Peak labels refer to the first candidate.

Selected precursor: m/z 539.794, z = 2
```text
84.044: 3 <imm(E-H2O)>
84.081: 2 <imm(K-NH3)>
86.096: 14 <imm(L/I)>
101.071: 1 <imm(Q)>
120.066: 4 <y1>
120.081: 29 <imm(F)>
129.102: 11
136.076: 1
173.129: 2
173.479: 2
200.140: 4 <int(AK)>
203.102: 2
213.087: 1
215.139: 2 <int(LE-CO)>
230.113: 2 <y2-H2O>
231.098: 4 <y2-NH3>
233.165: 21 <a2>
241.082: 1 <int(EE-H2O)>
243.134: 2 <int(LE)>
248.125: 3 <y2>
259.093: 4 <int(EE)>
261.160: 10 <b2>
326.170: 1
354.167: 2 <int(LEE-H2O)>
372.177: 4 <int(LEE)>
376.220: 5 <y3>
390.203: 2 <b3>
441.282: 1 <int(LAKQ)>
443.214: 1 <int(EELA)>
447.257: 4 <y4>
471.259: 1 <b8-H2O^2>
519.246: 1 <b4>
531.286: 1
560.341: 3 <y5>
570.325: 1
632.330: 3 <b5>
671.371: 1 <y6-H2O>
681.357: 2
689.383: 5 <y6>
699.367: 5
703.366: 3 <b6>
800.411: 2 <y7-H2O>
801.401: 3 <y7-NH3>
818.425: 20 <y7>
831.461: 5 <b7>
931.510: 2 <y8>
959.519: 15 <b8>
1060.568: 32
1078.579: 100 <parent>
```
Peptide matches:
#1 FLEELAKQT (99%)
Modified residues: none
Chemical formula: C49H79N11O16
Monoisotopic mass: 1077.5706 Da
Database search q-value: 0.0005
Source protein: Nck-associated protein 1-like (NCKAP1L, P55160)
Residues: 601-609
Residues the ladder does not order: none

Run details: The sample was taken from Homo sapiens. Conditions of this sample: run type: fraction series; strain: SK-N-MC expressing HLA-A*02:01; material: cells; health: Ewing sarcoma; treatment: untreated; extract: HLA class I peptides (bb7.2 immunoprecipitation); fraction: 8. There was no protease digestion in this experiment. The peptides were measured on Orbitrap Fusion.